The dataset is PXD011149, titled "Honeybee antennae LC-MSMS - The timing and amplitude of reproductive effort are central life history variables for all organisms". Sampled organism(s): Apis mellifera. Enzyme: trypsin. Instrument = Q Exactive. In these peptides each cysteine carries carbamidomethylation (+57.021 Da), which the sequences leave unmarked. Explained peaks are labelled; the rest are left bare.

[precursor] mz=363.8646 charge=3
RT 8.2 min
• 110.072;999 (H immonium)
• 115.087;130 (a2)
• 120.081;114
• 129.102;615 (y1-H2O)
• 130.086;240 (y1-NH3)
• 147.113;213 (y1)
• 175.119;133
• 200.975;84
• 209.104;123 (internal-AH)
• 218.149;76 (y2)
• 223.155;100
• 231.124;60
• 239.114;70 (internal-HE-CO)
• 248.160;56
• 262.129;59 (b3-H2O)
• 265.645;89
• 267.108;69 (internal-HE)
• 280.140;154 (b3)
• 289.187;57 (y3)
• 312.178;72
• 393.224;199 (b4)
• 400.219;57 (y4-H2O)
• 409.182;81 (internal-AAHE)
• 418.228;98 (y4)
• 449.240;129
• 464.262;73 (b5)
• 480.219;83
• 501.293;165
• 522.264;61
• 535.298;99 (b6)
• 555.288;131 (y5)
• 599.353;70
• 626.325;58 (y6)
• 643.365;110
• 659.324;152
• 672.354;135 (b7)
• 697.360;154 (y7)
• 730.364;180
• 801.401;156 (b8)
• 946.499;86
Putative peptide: AAHLAAHEAAK
Confidence: 0.99
PTMs: none
Molecular formula: C47H76N16O14
Calculated monoisotopic mass: 1088.5727 Da
Matched intensity: 70%
Source protein: Cuticle protein 18.7 (100576916, A0A7M7LPA5)
Position in protein: 151-161
Taxon: Apis mellifera
Stretches of unproven order: A1-H3